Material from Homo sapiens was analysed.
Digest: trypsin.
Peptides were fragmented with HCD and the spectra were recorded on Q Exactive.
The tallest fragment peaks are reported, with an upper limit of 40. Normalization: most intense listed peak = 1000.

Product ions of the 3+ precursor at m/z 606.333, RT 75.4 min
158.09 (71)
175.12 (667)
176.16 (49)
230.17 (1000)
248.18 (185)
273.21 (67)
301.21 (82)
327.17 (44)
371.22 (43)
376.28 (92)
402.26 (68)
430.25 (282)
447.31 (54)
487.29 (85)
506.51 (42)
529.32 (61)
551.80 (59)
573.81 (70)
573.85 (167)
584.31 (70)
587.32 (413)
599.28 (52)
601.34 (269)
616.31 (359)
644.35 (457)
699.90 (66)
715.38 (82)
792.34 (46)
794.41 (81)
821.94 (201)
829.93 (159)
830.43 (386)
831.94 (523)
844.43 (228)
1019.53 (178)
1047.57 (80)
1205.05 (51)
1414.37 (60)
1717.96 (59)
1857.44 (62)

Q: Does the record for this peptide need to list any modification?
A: Reportable modification: yes; a TMT 6/10/11-plex tag on the N-terminus and a TMT 6/10/11-plex tag on K7.

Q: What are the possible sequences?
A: [TMT6plex]-AEVDAEK[TMT6plex]PGATDR
Assignment confidence: near certain, 99%

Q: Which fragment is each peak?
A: 175.12 is y1 +R | 616.31 is y6 | 487.29 is y7²⁺ +K[TMT6plex] | 551.80 is y8²⁺ +E | 587.32 is y9²⁺ +A | 301.21 is b1 +[TMT6plex]-A | 430.25 is b2 +E | 529.32 is b3 +V | 644.35 is b4 +D | 715.38 is b5 +A | 844.43 is b6 +E | 601.34 is b7²⁺ +K[TMT6plex] | 821.94 is b12²⁺ | 158.09 is y1-NH3 | 599.28 is y6-NH3 | 273.21 is a1 | 402.26 is a2 | 327.17 is internal PGAT | 230.17 is whole tag